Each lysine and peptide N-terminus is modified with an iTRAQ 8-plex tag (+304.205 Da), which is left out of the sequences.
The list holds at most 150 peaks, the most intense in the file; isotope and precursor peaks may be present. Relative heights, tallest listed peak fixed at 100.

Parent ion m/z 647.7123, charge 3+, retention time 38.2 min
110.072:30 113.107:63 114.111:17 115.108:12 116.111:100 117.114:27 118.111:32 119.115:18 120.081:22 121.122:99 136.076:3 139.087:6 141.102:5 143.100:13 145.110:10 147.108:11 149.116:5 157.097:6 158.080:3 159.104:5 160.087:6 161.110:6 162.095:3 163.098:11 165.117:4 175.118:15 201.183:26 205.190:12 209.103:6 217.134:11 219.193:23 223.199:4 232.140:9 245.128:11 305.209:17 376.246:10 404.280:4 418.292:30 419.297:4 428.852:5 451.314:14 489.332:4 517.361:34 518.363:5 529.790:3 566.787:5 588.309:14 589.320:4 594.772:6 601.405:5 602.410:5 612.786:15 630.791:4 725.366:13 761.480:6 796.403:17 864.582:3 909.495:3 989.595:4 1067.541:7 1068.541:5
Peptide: IVPFISAIAHAEVNR
Conf.: 0.99
Alternative assignments: none close
Mods: only the fixed ones
Formula: C82[13C]7H145N24[15N]O23
Monoisotopic mass: 1940.1150 Da
Precursor error: +0.0 ppm
Bond coverage: 9 of 14
Neutral mass: 1940.115 Da
Order taken from the database: P3-F4, S6-A7, A11-N14
Fragment assignments:
175.118,y1 +R
588.309,y5
725.366,y6 +H
796.403,y7 +A
909.495,y8 +I
1067.541,y10 +SA
418.292,b1 +I
517.361,b2 +V
761.480,b4 +PF
110.072,imm. H
305.209,whole tag
113.107,reporter ion
114.111,reporter ion
115.108,reporter ion
116.111,reporter ion
117.114,reporter ion
118.111,reporter ion
119.115,reporter ion
121.122,reporter ion
419.297,b1 iso1
518.363,b2 iso1
1068.541,y10 iso1

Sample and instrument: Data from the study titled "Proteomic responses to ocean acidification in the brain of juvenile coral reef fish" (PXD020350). The sample was obtained from Acanthochromis polyacanthus. Whole brain proteins from AllPrep flow-through, acetone precipitated, urea lysis, trypsin digestion, Sep-Pak desalting, iTRAQ 8-plex labelling of pooled samples, SCX fractionation into 15 fractions, nanoLC-MS/MS on Q Exactive HF, positive mode, top-10 HCD, three technical replicates. Sample details: material: whole brain; time: juvenile, 5 weeks old; extract: protein, tryptic peptides, SCX fractionated; mixed channels: control and elevated CO2 (short-term, long-term, inter-generational) for sensitive and tolerant parental phenotypes. The proteins underwent trypsin digestion. For these measurements the instrument was Q Exactive HF.